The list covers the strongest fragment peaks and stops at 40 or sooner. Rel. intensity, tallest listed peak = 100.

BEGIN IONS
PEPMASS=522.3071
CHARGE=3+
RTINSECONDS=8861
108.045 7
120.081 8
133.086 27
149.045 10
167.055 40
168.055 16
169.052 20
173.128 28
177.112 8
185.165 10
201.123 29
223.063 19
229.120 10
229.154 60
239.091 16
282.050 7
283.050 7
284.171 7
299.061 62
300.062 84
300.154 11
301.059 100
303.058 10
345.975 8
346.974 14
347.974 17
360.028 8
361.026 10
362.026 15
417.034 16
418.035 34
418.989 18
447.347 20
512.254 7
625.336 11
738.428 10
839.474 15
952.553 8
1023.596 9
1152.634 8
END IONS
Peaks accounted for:
a2 173.13
b2 201.12
y2 284.17
y4 512.25
y5 625.34
y6 738.43
y7 839.47
y8 952.55
y9 1023.60
y10 1152.63
Interpretation: ISIVEALTLLNNHK
Probability: 99%
Runners-up: none close
Error: +0.7 ppm
Intensity explained: 16%
Bonds covered: 9 of 13
Protein: NADH dehydrogenase [ubiquinone] 1 alpha subcomplex assembly factor 4 (NDUFAF4, Q9P032)
Residues: 114-127
Taxon: Homo sapiens
Observed mass: 1563.899 Da
Order not shown by the fragments: I1-S2, I3-V4, H13-K14

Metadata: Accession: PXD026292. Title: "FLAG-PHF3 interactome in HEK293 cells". Organism(s): Homo sapiens. The study identifies PHF3 as a reader of the phosphorylated RNA polymerase II C-terminal domain and a regulator of transcription and mRNA stability. This dataset maps the PHF3 interactome: FLAG-tagged PHF3 was transiently expressed in HEK293T cells and immunoprecipitated with anti-FLAG beads, with empty-vector immunoprecipitations as controls, across several independent experiments. Recorded for this sample: strain: HEK293T; material: cells (anti-FLAG immunoprecipitate); time: 48 h after transfection. The enzyme used for digestion was trypsin. Instrument used: Q Exactive. Fragmentation used: HCD.